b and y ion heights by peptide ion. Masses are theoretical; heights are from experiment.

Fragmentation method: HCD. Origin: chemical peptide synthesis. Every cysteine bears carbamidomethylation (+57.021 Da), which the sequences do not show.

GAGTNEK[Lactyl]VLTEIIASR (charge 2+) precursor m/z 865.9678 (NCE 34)
'129.066': 3 b2
'175.119': 17 y1
'186.087': 4 b3
'262.151': 6 y2
'287.135': 4 b4
'333.188': 18 y3
'401.178': 4 b5
'446.272': 18 y4
'530.221': 4 b6
'559.356': 17 y5
'688.399': 13 y6
'730.337': 5 b7
'789.446': 45 y7
'829.405': 4 b8
'902.531': 100 y8
'942.489': 2 b9
'1001.599': 80 y9
'1201.715': 51 y10
'1330.758': 27 y11
'1444.801': 17 y12

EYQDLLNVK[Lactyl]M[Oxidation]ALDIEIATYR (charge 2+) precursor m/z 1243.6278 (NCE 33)
'175.119': 45 y1
'293.113': 14 b2
'338.182': 19 y2
'421.172': 16 b3
'439.230': 35 y3
'510.267': 66 y4
'536.199': 35 b4
'623.351': 52 y5
'649.283': 30 b5
'752.394': 62 y6
'762.367': 15 b6
'865.478': 100 y7
'975.478': 15 b8
'980.505': 65 y8
'1093.589': 45 y9
'1164.626': 67 y10
'1311.661': 39 y11
'1511.777': 58 y12
'1610.846': 12 y13
'1724.889': 31 y14
'1837.973': 11 y15

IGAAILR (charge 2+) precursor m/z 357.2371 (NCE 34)
'171.113': 9 b2
'175.119': 100 y1
'288.203': 14 y2
'401.287': 22 y3
'472.324': 17 y4

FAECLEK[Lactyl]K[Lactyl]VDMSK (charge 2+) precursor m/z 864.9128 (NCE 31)
'147.113': 35 y1
'219.113': 100 b2
'234.145': 53 y2
'348.155': 45 b3
'365.185': 50 y3
'390.202': 2 y6^2+
'480.212': 84 y4
'490.260': 3 y7^2+
'575.776': 2 b8^2+
'579.281': 47 y5
'611.323': 3 y9^2+
'750.313': 1 b6
'779.397': 67 y6
'791.860': 1 b12^2+
'979.513': 51 y7
'1108.555': 53 y8
'1221.640': 32 y9

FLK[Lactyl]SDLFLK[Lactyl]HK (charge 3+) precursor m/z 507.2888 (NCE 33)
'147.113': 22 y1
'242.648': 2 y3^2+
'261.160': 16 b2
'284.172': 100 y2
'299.190': 6 y4^2+
'372.724': 11 y5^2+
'429.266': 8 y6^2+
'461.276': 31 b3
'484.288': 69 y3
'486.779': 4 y7^2+
'530.295': 19 y8^2+
'548.308': 5 b4
'597.372': 62 y4
'630.353': 38 y9^2+
'663.335': 21 b5
'686.895': 7 y10^2+
'744.440': 51 y5
'776.419': 12 b6
'857.524': 17 y6
'972.551': 20 y7
'1059.583': 51 y8

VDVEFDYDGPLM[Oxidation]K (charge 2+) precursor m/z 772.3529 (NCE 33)
'147.113': 10 y1
'215.103': 100 b2
'294.148': 29 y2
'314.171': 44 b3
'407.232': 3 y3
'443.214': 16 b4
'504.285': 25 y4
'561.307': 83 y5
'590.282': 2 b5
'676.333': 29 y6
'705.309': 2 b6
'839.397': 48 y7
'868.372': 2 b7
'954.424': 46 y8
'1101.492': 66 y9
'1230.535': 30 y10
'1329.603': 8 y11
'1444.630': 6 y12

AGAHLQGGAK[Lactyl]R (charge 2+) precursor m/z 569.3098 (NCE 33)
'337.162': 68 b4
'450.246': 57 b5
'469.762': 100 y8^2+
'560.315': 69 y5
'688.374': 99 y6
'801.458': 98 y7

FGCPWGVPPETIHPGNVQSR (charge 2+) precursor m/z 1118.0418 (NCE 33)
'175.119': 7 y1
'365.128': 6 b3
'489.278': 4 y4
'667.844': 6 y12^2+
'705.281': 5 b6
'716.371': 34 y13^2+
'757.395': 33 y7
'804.350': 6 b7
'894.454': 14 y8
'1108.586': 5 y10
'1237.628': 5 y11
'1334.681': 8 y12
'1431.734': 100 y13
'1530.802': 4 y14

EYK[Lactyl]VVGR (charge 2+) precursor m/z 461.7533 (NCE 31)
'175.119': 17 y1
'215.642': 1 y4^2+
'232.140': 55 y2
'293.113': 3 b2
'315.700': 15 y5^2+
'331.209': 78 y3
'397.232': 7 y6^2+
'430.277': 100 y4
'493.229': 10 b3
'592.298': 1 b4
'630.393': 47 y5
'691.366': 1 b5
'748.388': 1 b6
'793.457': 2 y6

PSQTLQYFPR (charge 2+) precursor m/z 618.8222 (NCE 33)
'175.119': 46 y1
'185.092': 23 b2
'272.172': 31 y2
'313.151': 11 b3
'414.198': 15 b4
'419.240': 26 y3
'582.303': 43 y4
'710.362': 70 y5
'823.446': 62 y6
'924.494': 95 y7
'1052.552': 50 y8
'1139.584': 100 y9

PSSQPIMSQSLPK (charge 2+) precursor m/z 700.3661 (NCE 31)
'147.113': 50 y1
'185.092': 20 b2
'244.166': 100 y2
'272.124': 18 b3
'357.250': 3 y3
'400.183': 22 b4
'444.282': 16 y4
'452.252': 11 y8^2+
'500.778': 16 y9^2+
'608.324': 6 y11^2+
'610.320': 18 b6
'651.840': 7 y12^2+
'659.372': 12 y6
'790.413': 19 y7
'903.497': 3 y8
'1000.550': 72 y9
'1043.483': 4 b10
'1128.608': 3 y10
'1156.567': 13 b11
'1215.640': 9 y11
'1302.672': 1 y12

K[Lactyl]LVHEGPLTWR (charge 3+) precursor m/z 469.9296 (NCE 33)
'175.119': 39 y1
'231.627': 2 y3^2+
'275.671': 17 b4^2+
'314.207': 20 b2
'336.695': 13 y5^2+
'340.192': 13 b5^2+
'361.198': 30 y2
'365.206': 1 y6^2+
'368.703': 25 b6^2+
'413.276': 22 b3
'417.229': 3 b7^2+
'462.246': 100 y3
'498.257': 58 y8^2+
'547.791': 9 y9^2+
'550.335': 25 b4
'575.330': 53 y4
'604.333': 4 y10^2+
'672.383': 46 y5
'679.377': 6 b5
'729.404': 87 y6
'736.399': 53 b6
'833.452': 1 b7
'858.447': 71 y7
'946.536': 2 b8
'995.506': 11 y8

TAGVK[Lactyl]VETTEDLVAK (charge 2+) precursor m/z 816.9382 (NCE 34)
'147.113': 12 y1
'173.092': 31 b2
'218.150': 25 y2
'230.114': 84 b3
'317.218': 15 y3
'329.182': 26 b4
'430.302': 22 y4
'529.298': 20 b5
'545.329': 14 y5
'628.366': 5 b6
'652.851': 6 y11^2+
'674.372': 9 y6
'757.409': 3 b7
'775.420': 17 y7
'858.457': 4 b8
'876.467': 35 y8
'1005.510': 100 y9
'1088.547': 2 b10
'1104.578': 99 y10
'1203.574': 3 b11
'1304.694': 62 y11
'1403.763': 3 y12
'1460.784': 10 y13